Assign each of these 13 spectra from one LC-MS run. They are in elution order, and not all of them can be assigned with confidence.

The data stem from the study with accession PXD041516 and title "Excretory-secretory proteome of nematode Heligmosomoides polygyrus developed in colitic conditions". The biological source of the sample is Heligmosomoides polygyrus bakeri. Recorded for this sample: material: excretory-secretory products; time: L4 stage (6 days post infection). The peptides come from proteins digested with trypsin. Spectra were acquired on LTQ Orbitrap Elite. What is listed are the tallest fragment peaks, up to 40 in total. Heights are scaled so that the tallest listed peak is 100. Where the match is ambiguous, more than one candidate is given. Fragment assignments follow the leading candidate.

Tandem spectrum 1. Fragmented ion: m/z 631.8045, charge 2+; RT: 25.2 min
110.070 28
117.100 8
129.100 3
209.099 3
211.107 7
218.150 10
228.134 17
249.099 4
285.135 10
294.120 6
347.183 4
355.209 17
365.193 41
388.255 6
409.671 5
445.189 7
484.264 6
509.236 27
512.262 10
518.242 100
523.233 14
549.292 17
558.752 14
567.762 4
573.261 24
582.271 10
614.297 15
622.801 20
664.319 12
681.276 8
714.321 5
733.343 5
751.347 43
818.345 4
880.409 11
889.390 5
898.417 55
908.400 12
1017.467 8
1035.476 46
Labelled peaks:
y2 218.150
y3 355.209
y5 549.292
y6 664.319
y7 751.347
y8 898.417
y9 1035.476
y9 2+ 518.242
y10 2+ 582.271
b2 228.134
b3 365.193
b4 512.262
b6 714.321
b8 908.400
b9 2+ 523.233
b10 2+ 558.752
y7-H2O 733.343
y8-H2O 880.409
y9-H2O 1017.467
y9-H2O 2+ 509.236
y10-H2O 2+ 573.261
b2-NH3 211.107
b3-H2O 347.183
a4 484.264
precursor-H2O 2+ 622.801
internal HF 285.135
Imm-H 110.070
Possible sequences: {"VQHFSN[Deamidated]GHHAK": "99%"}
Intensity explained: 88%
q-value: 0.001
Protein's organism: Heligmosomoides polygyrus
Order taken from the database: G7-H8

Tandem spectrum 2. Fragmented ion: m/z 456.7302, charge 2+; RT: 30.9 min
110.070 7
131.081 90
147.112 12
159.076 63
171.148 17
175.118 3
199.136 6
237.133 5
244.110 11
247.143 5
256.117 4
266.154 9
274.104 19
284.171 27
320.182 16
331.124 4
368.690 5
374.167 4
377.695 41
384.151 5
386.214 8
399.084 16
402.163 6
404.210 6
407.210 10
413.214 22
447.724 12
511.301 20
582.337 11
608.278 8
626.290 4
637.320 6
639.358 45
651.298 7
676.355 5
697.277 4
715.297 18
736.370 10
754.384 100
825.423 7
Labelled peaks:
y1 147.112
y2 284.171
y4 511.301
y5 582.337
y6 639.358
y6 2+ 320.182
y7 754.384
y7 2+ 377.695
y8 825.423
y8 2+ 413.214
b2 159.076
b3 274.104
b4 331.124
b5 402.163
y7-H2O 736.370
y7-H2O 2+ 368.690
y8-H2O 2+ 404.210
b5-H2O 384.151
a2 131.081
a5 374.167
precursor-H2O 2+ 447.724
Imm-H 110.070
Possible sequences: {"SADGAVQHK": "99%"}
Intensity explained: 79%
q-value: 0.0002
Protein's organism: Heligmosomoides polygyrus
Order taken from the database: V6-Q7

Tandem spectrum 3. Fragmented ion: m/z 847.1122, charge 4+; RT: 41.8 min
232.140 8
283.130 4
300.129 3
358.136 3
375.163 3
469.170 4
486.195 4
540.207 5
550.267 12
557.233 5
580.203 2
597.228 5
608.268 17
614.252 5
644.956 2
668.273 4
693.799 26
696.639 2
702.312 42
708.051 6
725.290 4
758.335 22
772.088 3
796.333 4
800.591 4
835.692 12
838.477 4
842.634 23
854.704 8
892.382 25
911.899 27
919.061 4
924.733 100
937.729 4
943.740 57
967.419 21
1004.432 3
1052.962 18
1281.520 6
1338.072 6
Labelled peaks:
y2 232.140
y11 2+ 550.267
y15 2+ 758.335
y18 2+ 911.899
y18 3+ 608.268
y20 2+ 1004.432
y21 2+ 1052.962
y21 3+ 702.312
y25 3+ 835.692
y26 3+ 854.704
y27 2+ 1338.072
y27 3+ 892.382
y28 3+ 924.733
y29 3+ 943.740
y30 3+ 967.419
y32 4+ 772.088
b4 358.136
b5 486.195
b6 557.233
b7 614.252
b14 1281.520
b5-NH3 469.170
b6-NH3 540.207
b7-NH3 597.228
internal NGQ 300.129
Possible sequences: {"GENGQAGPP[Oxidation]GPMGDPGQP[Oxidation]GHP[Oxidation]GMDGRP[Oxidation]GAP[Oxidation]GQDGR": "30%", "GENGQAGPP[Oxidation]GPMGDPGQP[Oxidation]GHPGM[Oxidation]DGRP[Oxidation]GAP[Oxidation]GQDGR": "5%"}
Too few site-determining ions to place the modification firmly.

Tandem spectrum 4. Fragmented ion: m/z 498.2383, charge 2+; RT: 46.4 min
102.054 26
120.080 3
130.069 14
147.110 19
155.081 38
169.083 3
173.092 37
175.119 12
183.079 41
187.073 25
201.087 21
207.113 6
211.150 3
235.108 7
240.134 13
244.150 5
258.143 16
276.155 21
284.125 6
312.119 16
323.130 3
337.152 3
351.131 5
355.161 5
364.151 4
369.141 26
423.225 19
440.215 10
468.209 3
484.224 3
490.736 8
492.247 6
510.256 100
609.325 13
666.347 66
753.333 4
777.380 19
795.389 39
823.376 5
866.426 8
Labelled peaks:
y2 276.155
y3 423.225
y4 510.256
y5 609.325
y6 666.347
y7 795.389
y8 866.426
b2 201.087
y2-H2O 258.143
y4-H2O 492.247
y7-H2O 777.380
b2-H2O 183.079
b3-H2O 312.119
b4-H2O 369.141
b5-H2O 468.209
a1 102.054
a2 173.092
internal EG 187.073
internal SF-CO 207.113
internal SF 235.108
internal SFE 364.151
Imm-F 120.080
Possible sequences: {"EAEGVSFEK": "99%"}
Intensity explained: 77%
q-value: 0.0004
Protein's organism: Heligmosomoides polygyrus
Order taken from the database: E8-K9

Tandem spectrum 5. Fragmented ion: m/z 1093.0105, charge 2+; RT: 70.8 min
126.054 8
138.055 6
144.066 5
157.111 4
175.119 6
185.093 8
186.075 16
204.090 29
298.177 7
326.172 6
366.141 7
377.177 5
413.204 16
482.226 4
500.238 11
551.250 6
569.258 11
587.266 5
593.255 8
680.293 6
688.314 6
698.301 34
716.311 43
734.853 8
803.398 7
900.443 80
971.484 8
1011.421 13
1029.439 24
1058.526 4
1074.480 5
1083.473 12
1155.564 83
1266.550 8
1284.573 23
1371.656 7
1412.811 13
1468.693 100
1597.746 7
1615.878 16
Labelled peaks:
y1 175.119
y3 377.177
y5 593.255
y7 803.398
y8 900.443
y9 971.484
y10 1058.526
y11 1155.564
y13 1371.656
y14 1468.693
y14 2+ 734.853
y15 1597.746
b2 185.093
b3 298.177
b4 413.204
b5 500.238
b6 587.266
b7 716.311
b10 1029.439
b13 1284.573
b5-H2O 482.226
b6-H2O 569.258
b7-H2O 698.301
b10-H2O 1011.421
b13-H2O 1266.550
a7 688.314
internal PID 326.172
Possible sequences: {"SPIDSSEPSEPSAPPLSESDR picked at isotope +1": "90%"}
Intensity explained: 80%
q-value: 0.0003
Order taken from the database: S1-P2, S9-E10, P15-L16, S17-E18, S19-D20

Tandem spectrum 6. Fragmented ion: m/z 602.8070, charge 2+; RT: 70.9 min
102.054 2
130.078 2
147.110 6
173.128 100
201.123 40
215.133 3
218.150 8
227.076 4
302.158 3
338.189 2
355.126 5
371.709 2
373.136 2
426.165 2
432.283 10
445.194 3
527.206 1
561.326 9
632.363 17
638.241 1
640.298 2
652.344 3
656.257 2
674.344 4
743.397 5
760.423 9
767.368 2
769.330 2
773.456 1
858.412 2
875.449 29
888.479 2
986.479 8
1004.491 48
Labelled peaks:
y2 218.150
y4 432.283
y5 561.326
y6 632.363
y7 760.423
y8 875.449
y9 1004.491
b2 201.123
b4 445.194
y7-NH3 743.397
y7-H2O 2+ 371.709
y9-H2O 986.479
a2 173.128
internal EDQ-H2O 355.126
internal EDQ 373.136
Imm-E 102.054
Possible sequences: {"SLEDQAETLAK": "99%"}
Intensity explained: 87%
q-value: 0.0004
Protein's organism: Heligmosomoides polygyrus
Order taken from the database: S1-L2, T8-L9, A10-K11

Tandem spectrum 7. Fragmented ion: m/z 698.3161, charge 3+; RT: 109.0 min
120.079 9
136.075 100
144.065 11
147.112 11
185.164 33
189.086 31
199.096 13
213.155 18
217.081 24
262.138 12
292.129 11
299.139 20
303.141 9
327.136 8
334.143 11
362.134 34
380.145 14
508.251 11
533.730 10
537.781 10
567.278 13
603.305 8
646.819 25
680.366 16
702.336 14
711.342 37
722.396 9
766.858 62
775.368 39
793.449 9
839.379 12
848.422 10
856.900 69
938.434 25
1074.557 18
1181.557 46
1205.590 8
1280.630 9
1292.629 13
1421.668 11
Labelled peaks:
y1 147.112
y2 262.138
y5 567.278
y6 680.366
y7 793.449
y10 1074.557
y10 2+ 537.781
y11 1205.590
y11 2+ 603.305
y12 1292.629
y12 2+ 646.819
y13 1421.668
y13 2+ 711.342
y14 2+ 775.368
y15 2+ 856.900
y16 2+ 938.434
b2 217.081
b3 380.145
y13-H2O 2+ 702.336
y14-NH3 2+ 766.858
b3-H2O 362.134
a2 189.086
internal YQ 292.129
internal YY-CO 299.139
internal YY 327.136
Imm-F 120.079
Imm-Y 136.075
Possible sequences: {"DTYYQESMGSHILSFADK picked at isotope +1": "99%"}
Intensity explained: 76%
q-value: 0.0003
Protein's organism: Heligmosomoides polygyrus
Order taken from the database: D1-T2, G9-H11, S14-A16

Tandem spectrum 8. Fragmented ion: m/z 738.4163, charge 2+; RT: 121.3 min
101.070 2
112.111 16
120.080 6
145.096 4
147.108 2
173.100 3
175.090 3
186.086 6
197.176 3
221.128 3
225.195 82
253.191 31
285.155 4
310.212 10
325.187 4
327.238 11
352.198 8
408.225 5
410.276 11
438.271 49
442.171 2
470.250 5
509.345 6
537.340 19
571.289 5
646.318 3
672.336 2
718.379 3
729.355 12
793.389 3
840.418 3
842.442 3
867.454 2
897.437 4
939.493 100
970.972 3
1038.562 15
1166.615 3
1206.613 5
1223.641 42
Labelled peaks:
y3 408.225
y4 571.289
y5 672.336
y6 729.355
y7 842.442
y8 939.493
y8 2+ 470.250
y9 1038.562
y10 1166.615
y11 1223.641
b2 253.191
b3 310.212
b4 438.271
b5 537.340
y11-NH3 1206.613
a1 112.111
a2 225.195
a4 410.276
a5 509.345
internal GQ 186.086
internal GQV 285.155
internal QVP 325.187
internal PIGTYN 646.318
Imm-Q 101.070
Imm-F 120.080
Possible sequences: {"[Delta:H(2)C(2)]-LIGQVPIGTYNFK": "85%"}
Intensity explained: 89%
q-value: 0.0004
Protein's organism: Heligmosomoides polygyrus
Order taken from the database: L1-I2, N11-K13

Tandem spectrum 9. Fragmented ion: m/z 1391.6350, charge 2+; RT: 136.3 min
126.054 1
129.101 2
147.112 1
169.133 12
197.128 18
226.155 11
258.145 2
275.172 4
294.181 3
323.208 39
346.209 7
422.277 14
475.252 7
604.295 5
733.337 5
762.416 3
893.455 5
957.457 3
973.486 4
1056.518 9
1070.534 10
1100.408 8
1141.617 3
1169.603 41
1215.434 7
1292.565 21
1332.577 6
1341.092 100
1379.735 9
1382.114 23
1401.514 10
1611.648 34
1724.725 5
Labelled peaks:
y1 147.112
y2 275.172
y3 346.209
y4 475.252
y5 604.295
y6 733.337
y9 1100.408
y10 1215.434
y11 1401.514
y13 1611.648
y14 1724.725
y21 2+ 1292.565
y22 2+ 1341.092
b2 197.128
b3 294.181
b4 422.277
b7 762.416
b8 893.455
b9 1056.518
b10 1169.603
b12 1379.735
y1-H2O 129.101
y2-NH3 258.145
y22-NH3 2+ 1332.577
a2 169.133
precursor-NH3 2+ 1382.114
internal PK 226.155
internal PPK 323.208
Possible sequences: {"VPPKPENMYLPIWDC[Methylthio]SMEEEAQK picked at isotope +2": "99%"}
Intensity explained: 95%
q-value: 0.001
Protein's organism: Heligmosomoides polygyrus
Order taken from the database: P5-N7, P11-I12, C15-M17

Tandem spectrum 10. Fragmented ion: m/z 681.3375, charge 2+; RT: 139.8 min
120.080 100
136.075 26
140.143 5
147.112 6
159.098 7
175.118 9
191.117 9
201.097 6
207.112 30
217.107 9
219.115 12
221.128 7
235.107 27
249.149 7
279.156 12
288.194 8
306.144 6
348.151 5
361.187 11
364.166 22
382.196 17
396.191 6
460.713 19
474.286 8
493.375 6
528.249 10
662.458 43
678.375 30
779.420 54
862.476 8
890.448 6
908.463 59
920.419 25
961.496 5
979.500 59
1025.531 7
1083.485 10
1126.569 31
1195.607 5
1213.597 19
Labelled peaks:
y1 175.118
y3 474.286
y5 678.375
y6 779.420
y7 908.463
y8 979.500
y9 1126.569
y10 1213.597
b2 235.107
y7-H2O 890.448
y8-H2O 961.496
y10-H2O 1195.607
b3-H2O 364.166
a2 207.112
internal FA-CO 191.117
internal FA 219.115
internal SFA 306.144
Imm-F 120.080
Possible sequences: {"FSFAETGFLWR picked at isotope +1": "99%"}
Intensity explained: 66%
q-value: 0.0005
Protein's organism: Heligmosomoides polygyrus
Order taken from the database: G7-F8, L9-W10

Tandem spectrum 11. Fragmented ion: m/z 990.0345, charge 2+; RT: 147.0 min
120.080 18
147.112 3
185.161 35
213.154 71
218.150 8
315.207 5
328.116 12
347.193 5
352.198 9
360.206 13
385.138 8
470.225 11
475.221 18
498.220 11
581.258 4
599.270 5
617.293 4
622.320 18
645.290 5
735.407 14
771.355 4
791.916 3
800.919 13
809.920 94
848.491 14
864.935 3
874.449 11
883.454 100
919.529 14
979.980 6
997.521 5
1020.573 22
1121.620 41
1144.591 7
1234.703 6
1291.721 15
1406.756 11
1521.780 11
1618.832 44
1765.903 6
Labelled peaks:
y1 147.112
y2 218.150
y3 347.193
y5 622.320
y6 735.407
y7 848.491
y8 919.529
y9 1020.573
y10 1121.620
y11 1234.703
y12 1291.721
y13 1406.756
y14 1521.780
y15 1618.832
y15 2+ 809.920
y16 1765.903
y16 2+ 883.454
y15-H2O 2+ 800.919
y16-H2O 2+ 874.449
internal PDD 328.116
internal PDDG 385.138
internal PDDGL 498.220
internal PDDGLT 599.270
Imm-F 120.080
Possible sequences: {"VIFPDDGLTTALLFQEAK picked at isotope +1": "99%"}
Intensity explained: 71%
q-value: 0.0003
Protein's organism: Heligmosomoides polygyrus
Order taken from the database: V1-I2, F14-Q15

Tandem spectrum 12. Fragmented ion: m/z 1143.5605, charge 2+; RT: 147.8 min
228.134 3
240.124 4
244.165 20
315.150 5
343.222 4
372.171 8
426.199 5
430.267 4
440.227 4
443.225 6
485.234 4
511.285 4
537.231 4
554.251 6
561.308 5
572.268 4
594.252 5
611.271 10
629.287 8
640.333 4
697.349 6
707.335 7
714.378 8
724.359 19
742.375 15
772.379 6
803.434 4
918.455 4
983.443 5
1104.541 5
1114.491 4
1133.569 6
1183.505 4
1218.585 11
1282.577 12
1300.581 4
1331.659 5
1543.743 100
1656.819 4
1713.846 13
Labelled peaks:
y2 244.165
y4 430.267
y5 561.308
y7 803.434
y8 918.455
y9 1104.541
y10 1218.585
y11 1331.659
y13 1543.743
y13 2+ 772.379
y14 1656.819
y15 1713.846
b5 443.225
b6 572.268
b7 629.287
b8 742.375
b5-NH3 426.199
b6-H2O 554.251
b7-H2O 611.271
b8-H2O 724.359
a8 714.378
internal IN 228.134
Possible sequences: {"GSINAEGLPDINWDELMSVPK picked at isotope +1": "99%"}
Intensity explained: 73%
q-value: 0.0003
Order taken from the database: G1-A5, P9-D10, E15-L16, S18-V19, P20-K21

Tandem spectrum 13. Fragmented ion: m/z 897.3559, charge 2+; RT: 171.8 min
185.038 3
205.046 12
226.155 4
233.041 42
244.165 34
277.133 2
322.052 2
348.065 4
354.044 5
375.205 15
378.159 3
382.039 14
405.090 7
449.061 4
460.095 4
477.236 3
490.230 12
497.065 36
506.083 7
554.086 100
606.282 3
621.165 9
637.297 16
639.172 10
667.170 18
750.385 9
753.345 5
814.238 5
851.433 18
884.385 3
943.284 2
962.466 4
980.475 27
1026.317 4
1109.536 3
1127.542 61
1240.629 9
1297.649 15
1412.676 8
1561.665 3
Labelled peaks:
y2 244.165
y3 375.205
y4 490.230
y5 637.297
y6 750.385
y7 851.433
y8 980.475
y9 1127.542
y10 1240.629
y11 1297.649
y12 1412.676
y13 1561.665
b2 233.041
b3 382.039
b4 497.065
b5 554.086
b6 667.170
b7 814.238
b8 943.284
y2-H2O 226.155
y8-H2O 962.466
y9-H2O 1109.536
b9-H2O 1026.317
a2 205.046
a3 354.044
a6 639.172
internal GC[Methylthio]D 322.052
internal TLFD 477.236
Possible sequences: {"[Delta:H(2)C(2)]-C[Methylthio]GC[Methylthio]DGLFETLFDMPK": "90%"}
Intensity explained: 90%
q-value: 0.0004
Protein's organism: Heligmosomoides polygyrus
Order taken from the database: C1-G2, P14-K15